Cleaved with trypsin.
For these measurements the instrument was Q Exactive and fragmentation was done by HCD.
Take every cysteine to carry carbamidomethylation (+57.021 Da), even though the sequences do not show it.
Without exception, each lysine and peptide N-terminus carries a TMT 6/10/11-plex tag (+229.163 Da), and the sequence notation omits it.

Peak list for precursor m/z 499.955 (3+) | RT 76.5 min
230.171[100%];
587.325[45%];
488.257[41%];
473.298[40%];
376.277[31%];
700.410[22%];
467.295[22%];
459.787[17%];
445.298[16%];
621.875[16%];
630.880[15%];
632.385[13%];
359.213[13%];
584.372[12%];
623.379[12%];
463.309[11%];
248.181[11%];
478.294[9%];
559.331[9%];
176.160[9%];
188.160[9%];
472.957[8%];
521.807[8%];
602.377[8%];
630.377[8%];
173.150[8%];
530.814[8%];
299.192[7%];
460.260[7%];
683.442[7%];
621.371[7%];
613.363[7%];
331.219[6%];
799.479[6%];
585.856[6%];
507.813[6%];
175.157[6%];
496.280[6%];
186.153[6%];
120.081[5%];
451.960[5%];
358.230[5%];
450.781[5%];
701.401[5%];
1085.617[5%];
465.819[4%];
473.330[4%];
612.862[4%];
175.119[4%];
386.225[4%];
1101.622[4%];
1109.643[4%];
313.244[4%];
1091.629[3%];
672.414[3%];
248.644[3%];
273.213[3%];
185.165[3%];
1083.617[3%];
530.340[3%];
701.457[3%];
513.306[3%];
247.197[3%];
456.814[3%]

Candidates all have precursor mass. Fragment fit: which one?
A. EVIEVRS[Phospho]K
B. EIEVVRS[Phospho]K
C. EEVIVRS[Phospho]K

C - EEVIVRS[Phospho]K. Matched b and y ions: 5 for A, 5 for B and 7 for C.

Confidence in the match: 0.99
Identified fragments: 230.171 = intact tag, 331.219 = a1, 359.213 = b1, 376.277 = y1, 445.298 = y2-H3PO4, 456.814 = y6-H3PO4++, 460.260 = a2, 467.295 = parent-H3PO4+++, 478.294 = b6++, 488.257 = b2, 559.331 = a3, 587.325 = b3, 672.414 = a4, 700.410 = b4, 799.479 = b5